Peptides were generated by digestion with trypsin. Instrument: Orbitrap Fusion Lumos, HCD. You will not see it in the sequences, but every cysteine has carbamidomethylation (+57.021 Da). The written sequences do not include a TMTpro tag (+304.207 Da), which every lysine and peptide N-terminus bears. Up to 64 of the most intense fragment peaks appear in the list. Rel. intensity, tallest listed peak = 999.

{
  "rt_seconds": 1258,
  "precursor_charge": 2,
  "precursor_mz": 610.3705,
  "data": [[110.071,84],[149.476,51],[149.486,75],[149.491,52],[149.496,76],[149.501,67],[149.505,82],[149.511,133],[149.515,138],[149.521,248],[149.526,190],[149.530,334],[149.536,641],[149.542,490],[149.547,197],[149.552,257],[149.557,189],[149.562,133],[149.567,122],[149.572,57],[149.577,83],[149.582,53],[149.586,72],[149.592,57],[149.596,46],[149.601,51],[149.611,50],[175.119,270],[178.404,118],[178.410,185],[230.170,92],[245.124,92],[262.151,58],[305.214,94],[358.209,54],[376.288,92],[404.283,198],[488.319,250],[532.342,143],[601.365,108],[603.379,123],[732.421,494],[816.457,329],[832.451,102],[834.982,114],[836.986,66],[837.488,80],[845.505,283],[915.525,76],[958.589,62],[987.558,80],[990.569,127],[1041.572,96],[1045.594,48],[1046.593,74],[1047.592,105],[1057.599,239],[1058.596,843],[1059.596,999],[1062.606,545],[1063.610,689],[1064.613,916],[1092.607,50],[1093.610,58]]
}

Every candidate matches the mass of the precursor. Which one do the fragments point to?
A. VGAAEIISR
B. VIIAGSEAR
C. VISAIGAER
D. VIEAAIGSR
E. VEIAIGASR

Candidate A: VGAAEIISR.

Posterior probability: 99%
Peak labels: 175.119 is y1, 245.124 is y2-NH3, 262.151 is y2, 305.214 is whole tag, 358.209 is y3-NH3, 376.288 is a1, 404.283 is b1, 488.319 is y4, 532.342 is b3, 601.365 is precursor-H2O^2, 603.379 is b4, 732.421 is b5, 816.457 is y8, 845.505 is b6, 958.589 is b7